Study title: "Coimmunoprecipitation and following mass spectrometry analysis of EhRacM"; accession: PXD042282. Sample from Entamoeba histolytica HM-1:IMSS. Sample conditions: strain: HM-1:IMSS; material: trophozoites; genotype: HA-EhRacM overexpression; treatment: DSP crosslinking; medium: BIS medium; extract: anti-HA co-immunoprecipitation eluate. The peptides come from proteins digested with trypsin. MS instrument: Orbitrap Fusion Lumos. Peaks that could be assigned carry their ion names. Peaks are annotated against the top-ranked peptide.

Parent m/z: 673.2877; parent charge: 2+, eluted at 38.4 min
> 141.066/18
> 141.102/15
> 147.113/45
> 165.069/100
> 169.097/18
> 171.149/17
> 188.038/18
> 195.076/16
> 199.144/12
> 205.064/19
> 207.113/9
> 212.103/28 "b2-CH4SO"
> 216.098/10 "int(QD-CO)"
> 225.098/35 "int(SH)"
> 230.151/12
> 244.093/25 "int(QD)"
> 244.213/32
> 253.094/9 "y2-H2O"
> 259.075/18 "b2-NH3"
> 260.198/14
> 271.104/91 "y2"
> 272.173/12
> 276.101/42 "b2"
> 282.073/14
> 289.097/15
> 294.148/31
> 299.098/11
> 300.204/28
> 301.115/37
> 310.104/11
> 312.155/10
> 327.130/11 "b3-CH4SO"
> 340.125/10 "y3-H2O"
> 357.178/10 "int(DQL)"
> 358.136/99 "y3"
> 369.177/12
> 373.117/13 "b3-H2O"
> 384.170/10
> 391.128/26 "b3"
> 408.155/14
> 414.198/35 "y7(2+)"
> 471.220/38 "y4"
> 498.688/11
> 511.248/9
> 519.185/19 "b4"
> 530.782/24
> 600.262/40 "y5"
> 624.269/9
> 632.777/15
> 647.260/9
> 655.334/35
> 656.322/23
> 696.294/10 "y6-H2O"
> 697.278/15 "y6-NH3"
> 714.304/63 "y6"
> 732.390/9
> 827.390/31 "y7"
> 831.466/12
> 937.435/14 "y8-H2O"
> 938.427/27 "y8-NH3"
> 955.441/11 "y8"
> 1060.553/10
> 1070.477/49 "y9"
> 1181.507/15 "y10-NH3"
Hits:
* M(ox)QDQLNEISHD, probability 0.99
PTMs: oxidation on M1 | Chemical formula: C53H84N16O23S | Calculated monoisotopic mass: 1344.5616 Da | Bonds covered: 8 of 10 | Protein: Protein kinase domain containing protein (EHI_118810, C4LYM9) | Location: 1060-1070 | Residues the ladder does not order: M1-Q2, H10-D11